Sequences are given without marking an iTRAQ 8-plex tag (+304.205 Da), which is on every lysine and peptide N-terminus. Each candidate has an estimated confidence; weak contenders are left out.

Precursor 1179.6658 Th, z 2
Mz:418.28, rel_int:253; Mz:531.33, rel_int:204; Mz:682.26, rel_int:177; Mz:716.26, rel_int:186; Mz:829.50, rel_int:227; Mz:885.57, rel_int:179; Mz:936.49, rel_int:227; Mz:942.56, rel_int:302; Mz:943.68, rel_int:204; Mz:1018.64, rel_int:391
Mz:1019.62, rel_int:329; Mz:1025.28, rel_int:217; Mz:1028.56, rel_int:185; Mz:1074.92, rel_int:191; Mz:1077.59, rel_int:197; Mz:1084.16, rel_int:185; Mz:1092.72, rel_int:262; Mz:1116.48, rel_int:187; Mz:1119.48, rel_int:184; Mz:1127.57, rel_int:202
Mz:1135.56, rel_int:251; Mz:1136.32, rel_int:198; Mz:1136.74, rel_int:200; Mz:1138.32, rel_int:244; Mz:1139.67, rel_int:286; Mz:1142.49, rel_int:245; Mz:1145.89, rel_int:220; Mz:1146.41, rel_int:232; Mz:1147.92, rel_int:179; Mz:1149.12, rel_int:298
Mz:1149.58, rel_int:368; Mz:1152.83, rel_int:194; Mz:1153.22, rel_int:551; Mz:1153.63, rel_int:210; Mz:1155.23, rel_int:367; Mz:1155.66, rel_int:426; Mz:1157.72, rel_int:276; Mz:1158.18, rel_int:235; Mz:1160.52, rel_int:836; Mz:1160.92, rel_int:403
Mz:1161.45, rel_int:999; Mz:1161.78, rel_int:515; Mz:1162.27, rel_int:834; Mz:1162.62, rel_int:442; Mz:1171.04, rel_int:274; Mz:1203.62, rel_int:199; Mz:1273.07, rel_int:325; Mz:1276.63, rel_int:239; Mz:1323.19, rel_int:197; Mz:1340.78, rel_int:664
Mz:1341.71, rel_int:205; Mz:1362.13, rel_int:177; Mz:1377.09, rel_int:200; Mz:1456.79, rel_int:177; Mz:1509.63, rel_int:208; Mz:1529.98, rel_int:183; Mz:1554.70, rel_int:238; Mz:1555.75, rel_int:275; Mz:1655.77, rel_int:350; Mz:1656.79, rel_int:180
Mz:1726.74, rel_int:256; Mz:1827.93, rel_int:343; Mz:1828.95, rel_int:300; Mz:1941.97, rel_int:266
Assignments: b_1 418.28, b_2 531.33, y_6 716.26, y_7 829.50, b_6-H2O 885.57, y_8 942.56, y_8 M+1 943.68, b_7 1018.64, y_10 1155.66, b_9 1203.62, y_12 1340.78, y_12 M+1 1341.71, b_12 1529.98, y_14 1554.70, y_14 M+1 1555.75, y_15 1655.77, y_15 M+1 1656.79, y_17 1827.93, y_17 M+1 1828.95
Peptide: ILTATVDNANVLLQIDNAR
Assignment confidence: very strong
Other contenders: -
Matched intensity: 28%
Bond coverage: 9 of 18
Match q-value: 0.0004
From protein: Keratin, type I cytoskeletal 14 (KRT14, P02533)

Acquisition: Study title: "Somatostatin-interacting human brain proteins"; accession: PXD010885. The specimen is from Homo sapiens. Affinity capture interactome study identifying human brain proteins that bind somatostatin. Biotinylated SST28, SST14 and a truncated control peptide (SST14Δ7–10) were used as baits on streptavidin beads with frontal lobe extracts from three non-dementia brains; eluates were iTRAQ 8-plex labelled and pooled for relative quantitation. Experimental condition: material: brain frontal lobe extract; clinical group: non-dementia postmortem; extract: streptavidin affinity capture eluate with biotinylated somatostatin peptide baits; mixed baits: SST28, SST14, SST14Δ7–10 control. Digested with trypsin. Data were collected with CID fragmentation on Orbitrap Fusion ETD. Expect fragment mass errors of up to 0.5 m/z.